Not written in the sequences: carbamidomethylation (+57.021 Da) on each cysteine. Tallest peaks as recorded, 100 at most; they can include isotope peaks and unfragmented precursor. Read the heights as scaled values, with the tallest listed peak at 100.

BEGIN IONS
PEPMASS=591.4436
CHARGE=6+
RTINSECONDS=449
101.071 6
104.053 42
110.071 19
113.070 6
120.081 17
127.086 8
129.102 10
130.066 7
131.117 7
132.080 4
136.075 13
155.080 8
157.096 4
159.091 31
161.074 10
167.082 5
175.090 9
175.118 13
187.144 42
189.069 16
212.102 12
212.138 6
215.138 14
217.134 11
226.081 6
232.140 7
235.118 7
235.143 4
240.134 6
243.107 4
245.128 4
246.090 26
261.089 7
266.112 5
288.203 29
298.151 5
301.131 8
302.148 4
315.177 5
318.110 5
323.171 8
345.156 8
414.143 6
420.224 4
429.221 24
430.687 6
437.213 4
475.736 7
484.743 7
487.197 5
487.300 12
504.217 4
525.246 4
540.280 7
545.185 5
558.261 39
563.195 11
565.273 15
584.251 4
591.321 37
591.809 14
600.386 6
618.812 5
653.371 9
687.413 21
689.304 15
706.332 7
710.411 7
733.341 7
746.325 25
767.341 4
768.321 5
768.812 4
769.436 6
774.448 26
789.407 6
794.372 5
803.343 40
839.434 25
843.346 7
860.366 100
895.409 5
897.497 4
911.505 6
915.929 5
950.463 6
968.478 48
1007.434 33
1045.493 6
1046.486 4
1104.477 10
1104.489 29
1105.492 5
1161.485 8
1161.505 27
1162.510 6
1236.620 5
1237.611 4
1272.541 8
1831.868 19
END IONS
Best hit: MAPPQNQWPNYEEKPHMHTDSNHSSIAIQR
Probability: 0.90
PTMs: none; Cleavages seen: 9 of 29; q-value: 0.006; Precursor neutral mass: 3542.618 Da; Order not fixed by the main ion series: M1-Q5, N6-Q7, W8-K14, P15-N22, A27-Q29
Peak annotations: 101.071 = Imm-Q | 104.053 = Imm-M | 110.071 = Imm-H | 136.075 = Imm-Y | 159.091 = Imm-W | 175.090 = a2 | 175.118 = y1 | 487.300 = y4 | 525.246 = b5 | 600.386 = y5 | 687.413 = y6 | 767.341 = b7 | 774.448 = y7 | 911.505 = y8 | 915.929 = y16^2

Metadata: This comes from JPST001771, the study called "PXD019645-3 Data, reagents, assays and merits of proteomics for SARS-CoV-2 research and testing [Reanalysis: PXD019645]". Protein digestion was performed with trypsin. Source instrument: Orbitrap Fusion Lumos.